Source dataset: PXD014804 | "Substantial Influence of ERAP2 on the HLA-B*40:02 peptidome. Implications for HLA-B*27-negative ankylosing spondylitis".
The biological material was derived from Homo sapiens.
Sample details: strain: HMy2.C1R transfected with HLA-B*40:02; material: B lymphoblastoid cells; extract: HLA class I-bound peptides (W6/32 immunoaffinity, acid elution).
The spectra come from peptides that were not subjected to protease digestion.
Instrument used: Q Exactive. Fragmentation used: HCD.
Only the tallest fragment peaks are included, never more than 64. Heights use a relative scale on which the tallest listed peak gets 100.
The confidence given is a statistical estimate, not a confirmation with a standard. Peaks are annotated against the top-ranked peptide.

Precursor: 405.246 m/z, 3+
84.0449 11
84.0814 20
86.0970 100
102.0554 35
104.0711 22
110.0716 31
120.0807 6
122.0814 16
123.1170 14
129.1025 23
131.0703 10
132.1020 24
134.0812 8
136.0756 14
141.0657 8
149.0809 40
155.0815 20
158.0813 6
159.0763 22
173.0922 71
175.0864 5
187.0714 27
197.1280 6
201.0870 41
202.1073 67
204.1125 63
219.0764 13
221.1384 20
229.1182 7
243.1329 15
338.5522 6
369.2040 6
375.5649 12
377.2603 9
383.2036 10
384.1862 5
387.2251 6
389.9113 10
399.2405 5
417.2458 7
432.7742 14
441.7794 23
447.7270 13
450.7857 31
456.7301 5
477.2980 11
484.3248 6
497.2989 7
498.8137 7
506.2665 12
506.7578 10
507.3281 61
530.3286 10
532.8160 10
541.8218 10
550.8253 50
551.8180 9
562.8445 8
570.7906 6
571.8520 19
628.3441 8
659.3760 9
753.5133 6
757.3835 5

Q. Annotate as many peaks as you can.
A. 132.1020 [y1]; 450.7857 [y7²⁺]; 507.3281 [y8²⁺]; 338.5522 [y8³⁺]; 571.8520 [y9²⁺]; 201.0870 [b2]; 477.2980 [b8²⁺]; 541.8218 [b9²⁺]; 243.1329 [y2-H2O]; 441.7794 [y7-H2O²⁺]; 498.8137 [y8-NH3²⁺]; 562.8445 [y9-H2O²⁺]; 532.8160 [b9-H2O²⁺]; 173.0922 [a2]; 399.2405 [precursor-H2O³⁺]; 84.0449 [imm. E-H2O]; 84.0814 [imm. K-NH3]; 86.0970 [imm. L/I]; 102.0554 [imm. E]

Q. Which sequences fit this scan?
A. AEIKRINKEL (confidence 0.99)